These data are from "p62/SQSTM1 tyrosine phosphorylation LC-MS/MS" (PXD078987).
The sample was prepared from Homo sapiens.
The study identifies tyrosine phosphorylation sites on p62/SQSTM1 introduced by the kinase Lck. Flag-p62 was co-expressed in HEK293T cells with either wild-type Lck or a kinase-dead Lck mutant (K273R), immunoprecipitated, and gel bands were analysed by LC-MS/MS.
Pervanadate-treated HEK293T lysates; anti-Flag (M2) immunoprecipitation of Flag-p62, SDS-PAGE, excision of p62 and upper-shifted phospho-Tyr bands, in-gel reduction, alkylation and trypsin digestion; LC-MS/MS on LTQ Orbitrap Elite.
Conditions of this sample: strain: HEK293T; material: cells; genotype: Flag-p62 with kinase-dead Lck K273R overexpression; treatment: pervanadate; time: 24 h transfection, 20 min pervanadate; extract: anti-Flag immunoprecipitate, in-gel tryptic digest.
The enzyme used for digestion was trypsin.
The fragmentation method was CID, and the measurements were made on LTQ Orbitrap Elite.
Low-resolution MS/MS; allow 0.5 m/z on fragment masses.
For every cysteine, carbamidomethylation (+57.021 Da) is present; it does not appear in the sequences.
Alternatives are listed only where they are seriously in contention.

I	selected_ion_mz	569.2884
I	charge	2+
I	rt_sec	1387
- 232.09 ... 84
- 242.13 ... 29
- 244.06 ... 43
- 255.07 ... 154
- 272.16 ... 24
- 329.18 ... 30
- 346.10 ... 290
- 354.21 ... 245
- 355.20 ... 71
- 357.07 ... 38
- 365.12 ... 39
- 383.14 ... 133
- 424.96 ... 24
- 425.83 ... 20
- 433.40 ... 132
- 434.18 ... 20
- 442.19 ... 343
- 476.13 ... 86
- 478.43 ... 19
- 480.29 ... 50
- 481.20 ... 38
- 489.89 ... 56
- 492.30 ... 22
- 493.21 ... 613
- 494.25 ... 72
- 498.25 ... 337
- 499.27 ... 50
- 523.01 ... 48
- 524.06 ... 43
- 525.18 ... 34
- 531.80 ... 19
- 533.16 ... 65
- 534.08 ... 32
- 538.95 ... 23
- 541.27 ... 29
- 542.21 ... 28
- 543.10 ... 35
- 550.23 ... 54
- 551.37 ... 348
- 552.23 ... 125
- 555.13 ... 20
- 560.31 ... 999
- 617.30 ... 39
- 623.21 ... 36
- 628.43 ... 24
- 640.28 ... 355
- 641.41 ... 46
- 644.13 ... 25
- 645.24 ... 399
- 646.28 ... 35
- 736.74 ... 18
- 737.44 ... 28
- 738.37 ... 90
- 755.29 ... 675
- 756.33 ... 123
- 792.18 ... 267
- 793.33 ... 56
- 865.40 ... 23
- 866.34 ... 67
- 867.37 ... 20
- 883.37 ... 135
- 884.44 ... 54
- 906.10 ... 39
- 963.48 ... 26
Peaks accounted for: 232.09 is y2, 346.10 is y3, 493.21 is y4, 640.28 is y5, 755.29 is y6, 883.37 is y7, 442.19 is y7^2+, 255.07 is b2, 383.14 is b3, 498.25 is b4, 645.24 is b5, 963.48 is b8, 329.18 is y3-NH3, 476.13 is y4-NH3, 623.21 is y5-NH3, 738.37 is y6-NH3, 865.40 is y7-H2O, 866.34 is y7-NH3, 433.40 is y7-H2O^2+, 365.12 is b3-H2O, 480.29 is b4-H2O, 617.30 is a5, 560.31 is p-H2O^2+, 494.25 is y4 M+1, 499.27 is b4 M+1, 641.41 is y5 M+1, 646.28 is b5 M+1, 756.33 is y6 M+1, 867.37 is y7-NH3 M+1, 884.44 is y7 M+1
Top candidate: (+27.99)-LLQDFFNGR [90%]
Modifications: formylation on the N-terminus | Chemical formula: C52H76N14O15 | Theoretical neutral mass: 1136.5615 Da | Matched intensity: 73% | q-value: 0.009 | Protein match: Heat shock 70 kDa protein 1A (HSPA1A, P0DMV8) | Location: 349-357 | Residues the ladder does not order: L1-L2